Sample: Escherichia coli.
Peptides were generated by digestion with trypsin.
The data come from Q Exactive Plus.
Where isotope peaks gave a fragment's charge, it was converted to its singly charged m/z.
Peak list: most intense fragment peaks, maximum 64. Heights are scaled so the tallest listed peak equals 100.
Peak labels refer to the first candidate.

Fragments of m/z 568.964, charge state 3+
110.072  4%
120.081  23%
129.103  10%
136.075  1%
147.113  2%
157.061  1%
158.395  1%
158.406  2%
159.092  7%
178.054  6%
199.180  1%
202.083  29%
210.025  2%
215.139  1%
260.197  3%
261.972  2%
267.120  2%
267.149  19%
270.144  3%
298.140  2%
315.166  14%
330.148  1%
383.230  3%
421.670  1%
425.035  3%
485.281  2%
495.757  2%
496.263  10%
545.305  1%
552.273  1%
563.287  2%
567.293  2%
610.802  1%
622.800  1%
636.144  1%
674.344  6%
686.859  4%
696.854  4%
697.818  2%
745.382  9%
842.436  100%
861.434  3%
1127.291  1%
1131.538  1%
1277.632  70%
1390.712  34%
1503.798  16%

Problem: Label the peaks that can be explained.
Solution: imm H at 110.072, imm F at 120.081, y1-H2O at 129.103, y1 at 147.113, b2 at 202.083, y2 at 260.197, b3-NH3 at 298.140, b3 at 315.166, parent-NH3+++ at 563.287, y10++ at 567.293, y11++ at 610.802, y13-H2O++ at 686.859, y7 at 861.434, y12 at 1277.632, y13 at 1390.712, y14 at 1503.798

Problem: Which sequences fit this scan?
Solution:
1. SNLLGSSGKGHEFMLK: near certain

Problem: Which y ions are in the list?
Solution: y1, y2, y7, y10, y11, y12, y13 and y14.

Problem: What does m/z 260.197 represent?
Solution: At m/z 260.197: y2, corresponding to the last 2 residues (LK), charge 1+.

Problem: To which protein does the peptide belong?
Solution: Respiratory nitrate reductase 1 alpha chain (narG, P09152), residues 715 to 730.

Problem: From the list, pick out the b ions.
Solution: b2 and b3.